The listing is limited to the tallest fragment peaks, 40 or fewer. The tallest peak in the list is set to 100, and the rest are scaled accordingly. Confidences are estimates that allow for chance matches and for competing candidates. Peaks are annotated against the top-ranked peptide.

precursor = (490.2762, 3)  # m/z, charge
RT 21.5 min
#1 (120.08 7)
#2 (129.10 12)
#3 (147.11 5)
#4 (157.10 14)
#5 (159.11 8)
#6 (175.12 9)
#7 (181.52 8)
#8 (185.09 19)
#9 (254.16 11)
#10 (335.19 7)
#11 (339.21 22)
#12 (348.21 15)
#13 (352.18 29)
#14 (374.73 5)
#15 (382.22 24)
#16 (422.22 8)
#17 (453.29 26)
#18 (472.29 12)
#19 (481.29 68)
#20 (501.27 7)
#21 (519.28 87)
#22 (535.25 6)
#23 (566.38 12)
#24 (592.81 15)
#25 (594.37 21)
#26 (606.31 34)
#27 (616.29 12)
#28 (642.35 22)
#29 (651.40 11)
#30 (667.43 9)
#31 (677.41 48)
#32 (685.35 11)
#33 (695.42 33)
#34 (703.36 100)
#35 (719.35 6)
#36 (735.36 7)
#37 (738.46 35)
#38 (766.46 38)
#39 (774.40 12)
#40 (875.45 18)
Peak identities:
147.11	y1
335.19	y3
422.22	y4
519.28	y5
606.31	y6
703.36	y7
352.18	y7 2+
774.40	y8
875.45	y9
254.16	b2
382.22	b3
481.29	b4
594.37	b5
695.42	b6
348.21	b6 2+
766.46	b7
129.10	y1-H2O
501.27	y5-H2O
685.35	y7-H2O
677.41	b6-H2O
339.21	b6-H2O 2+
374.73	b7-H2O 2+
453.29	a4
566.38	a5
667.43	a6
738.46	a7
157.10	internal PS-CO
185.09	internal PS
Proposed peptides:
1. RPQVITAPSPSSTK [confident]
Modified residues: none
Chemical formula: C63H109N19O21
Mass error: +1.5 ppm
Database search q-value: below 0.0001
Protein match: Uncharacterized protein (TGME49_239800, S8F4N2)
Protein positions: 284-297
Protein's organism: Toxoplasma gondii
Order taken from the database: R1-P2, S12-T13

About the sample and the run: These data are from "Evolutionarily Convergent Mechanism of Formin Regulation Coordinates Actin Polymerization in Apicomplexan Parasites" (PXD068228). The biological material was derived from Toxoplasma gondii ME49. Sample details: strain: ME49; extract: in-gel tryptic digest. Protein cleavage by trypsin. The measurements were made on Orbitrap Eclipse.